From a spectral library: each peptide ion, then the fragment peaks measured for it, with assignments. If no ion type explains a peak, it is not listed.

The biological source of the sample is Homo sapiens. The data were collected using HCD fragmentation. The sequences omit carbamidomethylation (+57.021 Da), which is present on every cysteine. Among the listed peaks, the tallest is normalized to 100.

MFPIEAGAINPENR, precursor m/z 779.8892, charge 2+
(120.082 m/z, 6) Imm-F
(183.150 m/z, 69) internal-PI-CO
(211.145 m/z, 41) internal-PI
(251.122 m/z, 43) a2
(279.118 m/z, 18) b2
(289.162 m/z, 13) y2
(340.187 m/z, 45) internal-PIE
(411.225 m/z, 19) internal-PIEA
(487.254 m/z, 8) internal-FPIE
(515.259 m/z, 44) y4
(539.284 m/z, 12) internal-PIEAGA
(629.302 m/z, 42) y5
(640.835 m/z, 65) y12 2+
(742.386 m/z, 38) y6
(813.426 m/z, 20) y7
(870.444 m/z, 86) y8
(941.482 m/z, 78) y9
(1052.513 m/z, 6) y10-H2O
(1053.507 m/z, 7) y10-NH3
(1070.526 m/z, 100) y10
(1183.608 m/z, 20) y11
(1280.664 m/z, 39) y12
Probability: 99%